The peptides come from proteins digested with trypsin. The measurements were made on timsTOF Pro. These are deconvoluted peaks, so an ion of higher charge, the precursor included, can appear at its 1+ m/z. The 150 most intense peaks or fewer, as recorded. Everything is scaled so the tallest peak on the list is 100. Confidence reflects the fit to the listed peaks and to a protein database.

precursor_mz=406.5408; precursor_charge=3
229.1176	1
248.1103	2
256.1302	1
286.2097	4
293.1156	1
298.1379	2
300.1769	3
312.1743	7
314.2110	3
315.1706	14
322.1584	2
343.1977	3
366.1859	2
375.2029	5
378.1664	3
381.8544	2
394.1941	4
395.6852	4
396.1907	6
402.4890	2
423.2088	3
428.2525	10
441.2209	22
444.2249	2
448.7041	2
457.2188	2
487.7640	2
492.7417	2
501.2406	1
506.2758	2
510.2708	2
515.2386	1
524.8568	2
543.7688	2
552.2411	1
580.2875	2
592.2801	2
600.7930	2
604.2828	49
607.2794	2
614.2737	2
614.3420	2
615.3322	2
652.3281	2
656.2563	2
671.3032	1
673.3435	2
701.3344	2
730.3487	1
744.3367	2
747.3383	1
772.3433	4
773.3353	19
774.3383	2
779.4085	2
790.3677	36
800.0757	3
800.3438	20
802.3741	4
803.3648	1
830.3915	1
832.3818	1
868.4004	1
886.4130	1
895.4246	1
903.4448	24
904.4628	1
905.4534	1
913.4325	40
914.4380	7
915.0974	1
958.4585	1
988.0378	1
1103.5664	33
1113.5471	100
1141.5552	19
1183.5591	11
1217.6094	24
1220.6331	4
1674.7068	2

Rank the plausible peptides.
NK(lac)IWYEHR 0.90

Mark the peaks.
312.1743 y2, 441.2209 y3, 604.2828 y4, 790.3677 y5, 395.6852 y5^2, 903.4448 y6, 1103.5664 y7, 315.1706 b2, 428.2525 b3, 614.3420 b4, 423.2088 y3-18, 772.3433 y5-18, 773.3353 y5-17, 886.4130 y6-17, 543.7688 y7-17^2, 298.1379 b2-17, 1217.6094 precursor, 293.1156 internal YE, 592.2801 internal IWYE, 774.3383 y5-17 isotope

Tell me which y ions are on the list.
y2, y3, y4, y5, y6 and y7.

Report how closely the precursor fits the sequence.
Referenced to the computed m/z of 406.5402, the error is +1.4 ppm.

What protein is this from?
Isocitrate dehydrogenase [NADP], mitochondrial (Idh2, P54071), residues 281 to 288.

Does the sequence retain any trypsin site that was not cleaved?
Zero missed sites.